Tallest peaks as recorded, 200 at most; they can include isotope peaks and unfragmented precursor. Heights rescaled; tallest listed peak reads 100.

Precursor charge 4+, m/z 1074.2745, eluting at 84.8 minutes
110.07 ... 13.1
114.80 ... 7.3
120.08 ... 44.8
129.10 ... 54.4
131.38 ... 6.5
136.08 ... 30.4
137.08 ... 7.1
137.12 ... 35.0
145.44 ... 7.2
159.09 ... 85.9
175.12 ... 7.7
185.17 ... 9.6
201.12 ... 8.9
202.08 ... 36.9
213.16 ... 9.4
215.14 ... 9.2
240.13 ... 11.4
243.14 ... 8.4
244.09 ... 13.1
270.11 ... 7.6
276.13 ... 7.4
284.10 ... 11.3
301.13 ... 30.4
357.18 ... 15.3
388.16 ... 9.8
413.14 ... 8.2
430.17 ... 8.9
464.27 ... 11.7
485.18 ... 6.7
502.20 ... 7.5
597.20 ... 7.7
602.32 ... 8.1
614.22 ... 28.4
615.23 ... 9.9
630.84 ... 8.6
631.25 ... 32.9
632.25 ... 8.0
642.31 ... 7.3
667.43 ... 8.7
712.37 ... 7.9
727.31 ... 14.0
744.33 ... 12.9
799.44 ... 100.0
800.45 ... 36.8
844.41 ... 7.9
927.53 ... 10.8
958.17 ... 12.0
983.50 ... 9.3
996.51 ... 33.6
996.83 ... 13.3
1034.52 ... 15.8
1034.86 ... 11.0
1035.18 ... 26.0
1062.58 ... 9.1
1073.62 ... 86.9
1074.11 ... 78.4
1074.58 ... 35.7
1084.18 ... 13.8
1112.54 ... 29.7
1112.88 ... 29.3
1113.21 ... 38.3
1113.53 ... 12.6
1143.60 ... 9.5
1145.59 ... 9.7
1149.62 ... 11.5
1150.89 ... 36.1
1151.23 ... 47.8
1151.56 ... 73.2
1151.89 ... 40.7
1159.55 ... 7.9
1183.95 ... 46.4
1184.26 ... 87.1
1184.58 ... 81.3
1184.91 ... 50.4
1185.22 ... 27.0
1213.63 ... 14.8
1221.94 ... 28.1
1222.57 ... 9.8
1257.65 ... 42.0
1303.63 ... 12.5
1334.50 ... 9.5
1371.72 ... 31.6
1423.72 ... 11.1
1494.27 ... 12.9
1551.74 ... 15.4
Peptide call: SNWNEIVDSFDDMNLSESLLRGIYAYGFEKPSAIQQR picked at isotope +1
Est. probability: 80%
Also possible: SNWNEIVDSFDDMN(deam)LSESLLRGIYAYGFEKPSAIQQR [5%]
Deamidation and a 13C precursor both add about 1 Da.
Source protein: Eukaryotic initiation factor 4A-I (EIF4A1, P60842)
Position in protein: 25-61
Assigned peaks under the best match:
120.08  F immonium
136.08  Y immonium
137.08  Y immonium isotope
159.09  W immonium
175.12  y1
185.17  int(IV-CO)
202.08  b2
213.16  int(IV)
215.14  int(EI-CO)
243.14  int(EI)
244.09  int(NE)
301.13  int(NW)
357.18  int(NEI)
388.16  b3
430.17  int(WNE)
464.27  y8 2+
485.18  b4-NH3
502.20  b4
602.32  y10 2+
614.22  b5-NH3
615.23  b5-NH3 isotope
630.84  y11 2+
631.25  b5
632.25  b5 isotope
712.37  y12 2+
727.31  b6-NH3
744.33  b6
799.44  y7
800.45  y7 isotope
927.53  y8
983.50  y17-H2O 2+
1034.52  y27 3+
1034.86  y27 3+ isotope
1112.54  y29 3+
1112.88  y29 3+ isotope
1113.21  y29 3+ 2nd isotope
1150.89  y30 3+
1151.23  y30 3+ isotope
1151.56  y30 3+ 2nd isotope
1151.89  y30 3+ 3rd isotope
1213.63  y21 2+
1423.72  y12

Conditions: This one is from Homo sapiens. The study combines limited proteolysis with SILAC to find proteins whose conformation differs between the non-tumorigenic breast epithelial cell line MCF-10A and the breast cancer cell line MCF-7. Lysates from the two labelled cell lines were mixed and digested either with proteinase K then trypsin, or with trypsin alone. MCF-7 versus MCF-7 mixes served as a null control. The sample: material: cell lysate; method: SILAC, Q Exactive; silac pair: MCF-10A vs MCF-7. The spectra were recorded with HCD fragmentation.